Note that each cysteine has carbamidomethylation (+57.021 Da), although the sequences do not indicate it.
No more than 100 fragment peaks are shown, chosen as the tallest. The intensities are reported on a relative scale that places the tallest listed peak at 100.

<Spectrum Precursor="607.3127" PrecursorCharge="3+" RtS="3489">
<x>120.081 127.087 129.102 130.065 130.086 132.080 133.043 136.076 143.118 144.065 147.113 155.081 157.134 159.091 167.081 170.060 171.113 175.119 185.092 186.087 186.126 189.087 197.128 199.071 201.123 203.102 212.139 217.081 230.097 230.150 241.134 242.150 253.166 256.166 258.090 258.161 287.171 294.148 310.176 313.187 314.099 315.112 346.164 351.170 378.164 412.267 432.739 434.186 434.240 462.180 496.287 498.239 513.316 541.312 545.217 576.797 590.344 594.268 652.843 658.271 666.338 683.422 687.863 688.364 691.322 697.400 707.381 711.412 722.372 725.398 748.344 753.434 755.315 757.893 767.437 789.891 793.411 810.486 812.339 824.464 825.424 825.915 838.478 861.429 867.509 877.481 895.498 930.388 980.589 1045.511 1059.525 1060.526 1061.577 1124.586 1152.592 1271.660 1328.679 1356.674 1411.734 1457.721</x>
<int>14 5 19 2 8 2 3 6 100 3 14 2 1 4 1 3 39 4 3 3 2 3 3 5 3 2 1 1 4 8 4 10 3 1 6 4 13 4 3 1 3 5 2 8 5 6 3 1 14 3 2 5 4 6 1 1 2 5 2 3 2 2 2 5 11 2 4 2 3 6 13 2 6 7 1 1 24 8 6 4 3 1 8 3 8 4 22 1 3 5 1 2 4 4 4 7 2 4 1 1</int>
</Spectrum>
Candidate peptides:
  AVAALREPSLGPCFGM(ox)K (confidence 99%)
Molecular formula: C79H130N22O23S2
Precursor mass error: +2.3 ppm
Share of listed intensity explained: 68%
Bonds covered: 12 of 16
Protein: Formate--tetrahydrofolate ligase (fhs, Q73RR6)
Protein positions: 88-104
Taxon: Treponema denticola
Order taken from the database: A1-V2, L5-E7, P8-S9
What each peak is: 143.118 a2, 171.113 b2, 895.498 b9, 129.102 y1-H2O, 147.113 y1, 120.081 immonium F, 434.240 y4-CH4SO, 287.171 y3-CH4SO, 748.344 y7-CH4SO, 691.322 y6-CH4SO, 242.150 b3, 351.170 y3, 130.086 y1-NH3, 230.150 y2-CH4SO, 867.509 a9, 757.893 y14-CH4SO++, 812.339 y7, 258.090 int. PC, 412.267 int. AALR, 755.315 y6, 1045.511 y10-CH4SO, 498.239 y4, 378.164 y6++, 594.268 y5-CH4SO, 315.112 int. GPC, 127.087 int. GP-CO, 294.148 y2, 877.481 b9-H2O, 230.097 int. PC-CO, 658.271 y5, 185.092 int. PS, 201.123 int. SL, 861.429 y8-CH4SO, 462.180 int. GPCF, 133.043 immonium C(cam), 711.412 b7, 155.081 int. GP, 652.843 b13-H2O++, 346.164 y6-CH4SO++, 496.287 b10-NH3++, 683.422 a7, 167.081 int. PS-H2O, 789.891 y14++, 256.166 int. AAL, 313.187 b4

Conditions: The sample is from Treponema denticola ATCC 35405. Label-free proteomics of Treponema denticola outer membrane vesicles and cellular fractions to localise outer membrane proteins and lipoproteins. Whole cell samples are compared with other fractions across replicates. Protease for the digest: trypsin. The data come from Q Exactive.